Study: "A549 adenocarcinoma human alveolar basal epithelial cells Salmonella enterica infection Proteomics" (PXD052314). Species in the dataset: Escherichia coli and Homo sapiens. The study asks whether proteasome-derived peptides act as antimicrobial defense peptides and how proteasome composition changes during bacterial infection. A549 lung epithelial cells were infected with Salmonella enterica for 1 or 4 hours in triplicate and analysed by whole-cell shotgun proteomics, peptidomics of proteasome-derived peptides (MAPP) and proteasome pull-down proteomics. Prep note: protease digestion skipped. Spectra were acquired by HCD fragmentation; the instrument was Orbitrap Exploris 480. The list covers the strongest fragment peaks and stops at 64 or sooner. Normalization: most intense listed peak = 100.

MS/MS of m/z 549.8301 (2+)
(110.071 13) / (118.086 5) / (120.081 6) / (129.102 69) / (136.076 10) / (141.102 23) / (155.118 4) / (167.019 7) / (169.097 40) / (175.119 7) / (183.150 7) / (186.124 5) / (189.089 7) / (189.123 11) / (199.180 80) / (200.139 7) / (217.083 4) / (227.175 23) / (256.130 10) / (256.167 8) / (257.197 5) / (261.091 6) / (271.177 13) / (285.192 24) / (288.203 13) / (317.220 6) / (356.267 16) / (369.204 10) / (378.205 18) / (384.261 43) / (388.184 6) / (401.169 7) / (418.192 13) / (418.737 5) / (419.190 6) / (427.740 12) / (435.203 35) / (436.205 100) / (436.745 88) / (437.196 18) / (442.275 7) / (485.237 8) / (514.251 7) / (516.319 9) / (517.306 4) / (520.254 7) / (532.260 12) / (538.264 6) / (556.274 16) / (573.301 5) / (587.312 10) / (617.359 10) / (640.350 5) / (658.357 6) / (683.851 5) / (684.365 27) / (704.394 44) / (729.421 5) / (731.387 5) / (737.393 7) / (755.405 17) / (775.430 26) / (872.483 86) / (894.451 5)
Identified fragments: 118.086 y1, 189.123 y2, 317.220 y3, 516.319 y6, 617.359 y7, 704.394 y8, 775.430 y9, 872.483 y10, 436.745 y10++, 227.175 b2, 427.740 y10-H2O++, 199.180 a2, 256.130 int(PAS), 271.177 int(AAK), 485.237 int(PASTGA)
Peptide candidates: {"IIPASTGAAKAV": "99%"}
Mods: none
Theoretical neutral mass: 1097.6445 Da
Precursor error: +1.1 ppm
Intensity explained: 38%
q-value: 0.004